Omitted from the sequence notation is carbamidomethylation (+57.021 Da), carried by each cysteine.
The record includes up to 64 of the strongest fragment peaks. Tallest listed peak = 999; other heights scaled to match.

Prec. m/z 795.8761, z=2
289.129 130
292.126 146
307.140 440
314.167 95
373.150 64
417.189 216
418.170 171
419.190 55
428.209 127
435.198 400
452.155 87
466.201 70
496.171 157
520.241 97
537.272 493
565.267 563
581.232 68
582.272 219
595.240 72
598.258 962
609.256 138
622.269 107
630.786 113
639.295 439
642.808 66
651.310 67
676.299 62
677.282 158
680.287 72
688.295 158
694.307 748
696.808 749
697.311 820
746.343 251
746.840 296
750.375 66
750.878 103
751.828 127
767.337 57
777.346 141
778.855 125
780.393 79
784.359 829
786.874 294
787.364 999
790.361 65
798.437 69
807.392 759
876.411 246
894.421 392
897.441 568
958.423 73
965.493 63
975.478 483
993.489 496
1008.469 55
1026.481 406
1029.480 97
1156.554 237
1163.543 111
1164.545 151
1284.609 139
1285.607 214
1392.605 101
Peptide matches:
* VVDNHEISVYQCK [near certain, 99%]
Mods: only the fixed ones | Chemical formula: C68H107N19O23S | Monoisotopic mass: 1589.7508 Da | Intensity explained: 91% | Backbone bonds with an ion: 11 of 12 | Observed mass: 1589.738 Da | Cleavage: one end was not made by the enzyme | Order taken from the database: C12-K13
Marked peaks: 307.140: y2, 435.198: y3, 598.258: y4, 784.359: y6, 897.441: y7, 1026.481: y8, 1163.543: y9, 582.272: y9++, 639.295: y10++, 1392.605: y11, 696.808: y11++, 746.343: y12++, 314.167: b3, 428.209: b4, 565.267: b5, 694.307: b6, 807.392: b7, 894.421: b8, 993.489: b9, 1156.554: b10, 1284.609: b11, 642.808: b11++, 289.129: y2-H2O, 417.189: y3-H2O, 418.170: y3-NH3, 581.232: y4-NH3, 767.337: y6-NH3, 1008.469: y8-H2O, 630.786: y10-NH3++, 688.295: y11-NH3++, 676.299: b6-H2O, 677.282: b6-NH3, 790.361: b7-NH3, 876.411: b8-H2O, 975.478: b9-H2O, 537.272: a5, 965.493: a9, 786.874: p-H2O++, 787.364: p-NH3++, 292.126: int. YQ, 452.155: int. YQC, 466.201: int. VDNH, 496.171: int. DNHE, 697.311: y11++ 13C, 746.840: y12++ 13C, 1164.545: y9 13C, 1285.607: b11 13C

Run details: Sample details: organism: Macaca fascicularis; material: sperm. Digestion of the proteins employed trypsin. Spectra from timsTOF Pro.